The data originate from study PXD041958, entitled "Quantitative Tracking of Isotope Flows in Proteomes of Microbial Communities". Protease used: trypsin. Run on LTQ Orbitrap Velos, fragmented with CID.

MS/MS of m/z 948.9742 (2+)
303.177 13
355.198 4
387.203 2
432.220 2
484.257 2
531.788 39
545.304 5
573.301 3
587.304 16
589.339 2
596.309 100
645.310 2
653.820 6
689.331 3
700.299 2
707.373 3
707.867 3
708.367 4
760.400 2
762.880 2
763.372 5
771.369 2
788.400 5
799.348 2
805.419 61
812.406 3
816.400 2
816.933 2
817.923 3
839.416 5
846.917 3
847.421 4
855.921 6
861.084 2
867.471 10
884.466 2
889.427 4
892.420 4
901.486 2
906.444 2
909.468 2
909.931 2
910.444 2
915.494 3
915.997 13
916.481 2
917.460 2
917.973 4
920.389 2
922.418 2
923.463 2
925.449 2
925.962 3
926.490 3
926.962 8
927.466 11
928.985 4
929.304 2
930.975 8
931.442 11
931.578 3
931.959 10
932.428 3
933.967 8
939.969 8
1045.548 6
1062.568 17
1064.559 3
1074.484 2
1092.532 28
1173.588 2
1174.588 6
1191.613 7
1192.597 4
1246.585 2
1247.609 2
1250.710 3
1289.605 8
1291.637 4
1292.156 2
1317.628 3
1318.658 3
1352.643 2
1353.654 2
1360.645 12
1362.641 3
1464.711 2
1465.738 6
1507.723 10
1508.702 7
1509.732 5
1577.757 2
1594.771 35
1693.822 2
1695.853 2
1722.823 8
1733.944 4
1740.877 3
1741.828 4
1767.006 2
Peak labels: y(3) = 303.177, y(4) = 432.220, y(5) = 545.304, y(6) = 708.367, y(7) = 805.419, y(9) = 1062.568, y(9)++ = 531.788, y(10) = 1191.613, y(10)++ = 596.309, y(11)++ = 653.820, y(13)++ = 762.880, y(14)++ = 812.406, y(15)++ = 855.921, b(10) = 1092.532, b(12) = 1352.643, b(13) = 1465.738, b(14) = 1594.771, b(16) = 1722.823, y(7)-NH3 = 788.400, y(9)-NH3 = 1045.548, y(10)-NH3 = 1174.588, y(10)-H2O++ = 587.304, y(11)-NH3 = 1289.605, y(11)-NH3++ = 645.310, y(12)-NH3 = 1360.645, y(13)-NH3 = 1507.723, y(15)-NH3 = 1693.822, y(15)-H2O++ = 846.917, b(4)-H2O = 355.198, b(6)-H2O = 573.301, b(14)-NH3 = 1577.757, p-H2O++ = 939.969, y(15)-H2O++ isotope = 847.421, b(12) isotope = 1353.654
Sequence: SVSVFADETRPYLQ(+0.98)GAR
Match probability: 0.99
Alternatives: none close
PTMs: deamidation on Q14; Monoisotopic mass: 1895.9377 Da; Intensity explained: 65%; Backbone bonds with an ion: 12 of 16; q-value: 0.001; Observed mass: 1895.934 Da